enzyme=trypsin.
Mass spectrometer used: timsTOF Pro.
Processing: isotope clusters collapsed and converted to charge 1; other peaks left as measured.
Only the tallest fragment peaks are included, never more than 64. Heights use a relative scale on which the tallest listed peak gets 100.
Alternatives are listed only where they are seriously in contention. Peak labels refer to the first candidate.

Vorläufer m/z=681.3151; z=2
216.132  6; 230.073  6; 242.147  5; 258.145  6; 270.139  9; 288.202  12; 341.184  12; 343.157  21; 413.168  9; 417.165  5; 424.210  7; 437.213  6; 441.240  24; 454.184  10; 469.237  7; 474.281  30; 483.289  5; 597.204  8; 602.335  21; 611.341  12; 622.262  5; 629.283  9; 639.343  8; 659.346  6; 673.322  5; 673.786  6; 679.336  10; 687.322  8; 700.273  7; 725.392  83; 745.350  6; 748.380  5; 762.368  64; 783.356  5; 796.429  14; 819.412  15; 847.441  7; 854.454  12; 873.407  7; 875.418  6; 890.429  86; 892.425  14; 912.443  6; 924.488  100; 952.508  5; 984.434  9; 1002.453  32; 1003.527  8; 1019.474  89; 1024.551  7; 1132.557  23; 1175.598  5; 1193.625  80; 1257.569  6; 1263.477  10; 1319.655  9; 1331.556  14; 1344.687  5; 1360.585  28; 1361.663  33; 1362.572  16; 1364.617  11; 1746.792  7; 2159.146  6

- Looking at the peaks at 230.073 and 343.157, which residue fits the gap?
  The observed gap, 113.084, agrees with the residue mass of leucine or isoleucine (L/I), 113.084.

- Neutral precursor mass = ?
  It is 1360.616 Da, since (m/z − 1.00728) × 2 gives that value.

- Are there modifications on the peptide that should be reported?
  Yes: carbamidomethylation on C6.

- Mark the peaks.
  288.20 y2+ +IR, 474.28 y3+ +W, 602.34 y4+ +Q, 762.37 y5+ +C[Carbamidomethyl], 890.43 y6+ +Q, 1019.47 y7+ +E, 1132.56 y8+ +L, 230.07 b2+ +ND, 343.16 b3+ +L, 745.35 y5-NH3+, 873.41 y6-NH3+, 437.21 y6-NH3++, 1002.45 y7-NH3+

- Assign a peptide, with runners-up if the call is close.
  #1 NDLEQC[Carbamidomethyl]QWIR (0.99)

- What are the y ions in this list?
  y2, y3, y4, y5, y6, y7 and y8.

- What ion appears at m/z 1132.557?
  For m/z 1132.557, the assignment is y8+: the last 8 residues (LEQCQWIR), charge 1+.